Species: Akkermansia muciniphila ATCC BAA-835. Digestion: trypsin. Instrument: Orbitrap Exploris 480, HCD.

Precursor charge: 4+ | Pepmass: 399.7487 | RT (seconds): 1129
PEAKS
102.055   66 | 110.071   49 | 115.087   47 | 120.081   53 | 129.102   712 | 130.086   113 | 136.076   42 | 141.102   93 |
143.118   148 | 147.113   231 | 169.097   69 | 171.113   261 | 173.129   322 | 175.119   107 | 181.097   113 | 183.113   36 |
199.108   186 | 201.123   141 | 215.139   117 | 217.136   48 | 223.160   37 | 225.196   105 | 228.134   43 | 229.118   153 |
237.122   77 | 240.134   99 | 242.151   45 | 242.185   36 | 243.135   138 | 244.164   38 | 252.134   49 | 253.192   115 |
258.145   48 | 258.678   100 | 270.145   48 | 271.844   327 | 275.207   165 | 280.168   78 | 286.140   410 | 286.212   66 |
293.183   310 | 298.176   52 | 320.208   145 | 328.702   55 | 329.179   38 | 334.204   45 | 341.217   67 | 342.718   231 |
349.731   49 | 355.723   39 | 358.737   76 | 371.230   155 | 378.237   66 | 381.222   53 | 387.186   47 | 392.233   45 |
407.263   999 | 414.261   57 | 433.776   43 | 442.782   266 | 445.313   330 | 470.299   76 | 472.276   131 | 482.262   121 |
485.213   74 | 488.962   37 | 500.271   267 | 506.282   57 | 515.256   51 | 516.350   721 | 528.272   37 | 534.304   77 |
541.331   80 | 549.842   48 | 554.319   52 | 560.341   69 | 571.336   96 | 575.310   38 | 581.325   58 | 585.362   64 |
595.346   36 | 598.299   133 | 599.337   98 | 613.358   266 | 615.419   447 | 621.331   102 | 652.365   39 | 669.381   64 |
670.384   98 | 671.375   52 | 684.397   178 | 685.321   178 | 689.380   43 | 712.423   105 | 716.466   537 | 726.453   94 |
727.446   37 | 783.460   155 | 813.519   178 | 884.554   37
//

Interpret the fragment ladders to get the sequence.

The precursor is at m/z 399.7487, its charge is 4+, and its neutral mass is 1594.966 Da.

We read the y series from the C-terminus, starting from water plus a proton (19.018):
y1 147.113: +128.095 = K
y2 275.207: +128.094 = K
y4 445.313: +170.106 = perhaps A + V, or G + L/I (order unknown)
y5 516.350: +71.037 = A
y6 615.419: +99.069 = V
y7 716.466: +101.047 = T
y8 813.519: +97.053 = P
y9 884.554: +71.035 = A
Taking the last y ion from MH+ leaves 711.42 = a gap of unknown composition

b series, read from the N-terminus, beginning at a proton (1.007):
b2 243.135: +242.128 = perhaps E + L/I, or K + N (order unknown)
b3 371.230: +128.095 = K
b4 500.271: +129.041 = E
b5 613.358: +113.087 = L/I
b6 712.423: +99.065 = V
b7 783.460: +71.037 = A

That gives <gap 242.128>KELVAPTVA<gap 170.106>KK; these steps do not settle the rest. Any L could be I.

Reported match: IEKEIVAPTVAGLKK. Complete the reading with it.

Gap 242.128 -> IE (242.127)
Gap 170.106 -> GL (170.106)
Total: 1594.966 Da calculated, 1594.966 Da from the precursor.

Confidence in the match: confident, 99%
Peak identities: 147.113 is y1, 275.207 is y2, 445.313 is y4, 223.160 is y4++, 516.350 is y5, 258.678 is y5++, 615.419 is y6, 716.466 is y7, 358.737 is y7++, 813.519 is y8, 407.263 is y8++, 271.844 is y8+++, 884.554 is y9, 442.782 is y9++, 243.135 is b2, 371.230 is b3, 500.271 is b4, 613.358 is b5, 712.423 is b6, 783.460 is b7, 392.233 is b7++, 129.102 is y1-H2O, 130.086 is y1-NH3, 349.731 is y7-H2O++, 433.776 is y9-H2O++, 482.262 is b4-H2O, 595.346 is b5-H2O, 298.176 is b5-H2O++, 215.139 is a2, 472.276 is a4, 585.362 is a5, 141.102 is internal-AP-CO, 143.118 is internal-VA-CO, 169.097 is internal-AP, 171.113 is internal-VA, 173.129 is internal-TV-CO, 181.097 is internal-PT-H2O, 183.113 is internal-TV-H2O, 199.108 is internal-PT, 201.123 is internal-TV, 228.134 is internal-VAG, 240.134 is internal-EK-H2O, 242.151 is internal-AGL, 242.185 is internal-LK, 252.134 is internal-APT-H2O, 258.145 is internal-EK, 270.145 is internal-APT, 329.179 is internal-TVAG, 341.217 is internal-VAGL, 387.186 is internal-EKE, 470.299 is internal-KEIV, 102.055 is imm. E